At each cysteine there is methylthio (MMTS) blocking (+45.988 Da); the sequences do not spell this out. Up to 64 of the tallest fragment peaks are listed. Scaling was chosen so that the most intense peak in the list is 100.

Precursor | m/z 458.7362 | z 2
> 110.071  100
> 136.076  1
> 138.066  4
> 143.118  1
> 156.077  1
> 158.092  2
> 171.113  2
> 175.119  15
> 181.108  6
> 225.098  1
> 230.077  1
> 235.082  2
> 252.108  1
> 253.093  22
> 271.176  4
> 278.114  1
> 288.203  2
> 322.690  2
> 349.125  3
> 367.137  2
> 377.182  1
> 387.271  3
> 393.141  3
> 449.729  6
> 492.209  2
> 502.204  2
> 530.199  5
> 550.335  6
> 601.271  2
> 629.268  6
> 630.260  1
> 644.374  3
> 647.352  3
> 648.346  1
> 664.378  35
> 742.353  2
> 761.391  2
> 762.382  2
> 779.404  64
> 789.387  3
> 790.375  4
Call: HSRCVIR - 40%; or HSRCIVR - 30%
Neutral mass: 915.458 Da
Peaks accounted for (first sequence):
110.071 imm(H)
779.404 y6+
175.119 y1+
449.729 parent-H2O++
629.268 b5+
530.199 b4+
271.176 y2-NH3+
387.271 y3+
393.141 internal SRC
288.203 y2+
158.092 y1-NH3+
742.353 b6+
762.382 y6-NH3+
492.209 internal SRCV
502.204 a4+
601.271 a5+
761.391 y6-H2O+
225.098 b2+

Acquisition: The material is from Rattus norvegicus. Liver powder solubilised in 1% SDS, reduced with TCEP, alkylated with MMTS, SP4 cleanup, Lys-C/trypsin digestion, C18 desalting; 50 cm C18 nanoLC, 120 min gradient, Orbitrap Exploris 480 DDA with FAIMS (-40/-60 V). The enzyme used for digestion was trypsin. Note that the data were acquired on Orbitrap Exploris 480 with HCD fragmentation.